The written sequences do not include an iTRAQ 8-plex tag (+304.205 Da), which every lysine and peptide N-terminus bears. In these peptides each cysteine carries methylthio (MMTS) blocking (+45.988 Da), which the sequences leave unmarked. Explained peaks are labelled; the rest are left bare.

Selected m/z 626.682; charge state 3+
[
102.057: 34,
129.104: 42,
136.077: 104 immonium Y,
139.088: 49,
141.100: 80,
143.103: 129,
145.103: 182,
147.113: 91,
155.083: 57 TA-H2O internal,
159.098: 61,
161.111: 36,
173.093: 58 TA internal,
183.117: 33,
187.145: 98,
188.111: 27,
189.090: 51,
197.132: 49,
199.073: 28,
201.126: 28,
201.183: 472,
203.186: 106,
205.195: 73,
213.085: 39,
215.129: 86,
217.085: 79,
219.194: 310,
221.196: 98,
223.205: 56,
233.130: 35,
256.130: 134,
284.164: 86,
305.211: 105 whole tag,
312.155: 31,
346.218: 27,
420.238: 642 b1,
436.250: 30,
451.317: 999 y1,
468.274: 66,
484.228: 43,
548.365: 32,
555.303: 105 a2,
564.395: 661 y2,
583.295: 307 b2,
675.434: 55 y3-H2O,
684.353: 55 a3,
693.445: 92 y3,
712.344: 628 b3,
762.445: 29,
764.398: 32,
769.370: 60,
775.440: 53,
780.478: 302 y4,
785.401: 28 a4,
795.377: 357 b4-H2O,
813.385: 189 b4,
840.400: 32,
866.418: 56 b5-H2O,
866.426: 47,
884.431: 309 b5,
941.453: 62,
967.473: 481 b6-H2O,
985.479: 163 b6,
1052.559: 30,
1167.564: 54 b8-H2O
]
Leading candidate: DYETATLSEIK [confident]
PTMs: only the fixed ones | Calculated monoisotopic mass: 1877.0243 Da | Backbone bonds with an ion: 10 of 10 | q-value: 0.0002 | Taxon: Homo sapiens | Neutral mass: 1877.024 Da

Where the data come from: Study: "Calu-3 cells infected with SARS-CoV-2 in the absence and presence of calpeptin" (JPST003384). The sample material stems from Homo sapiens. The digesting enzyme was trypsin. The mass spectrometer was TripleTOF 5600.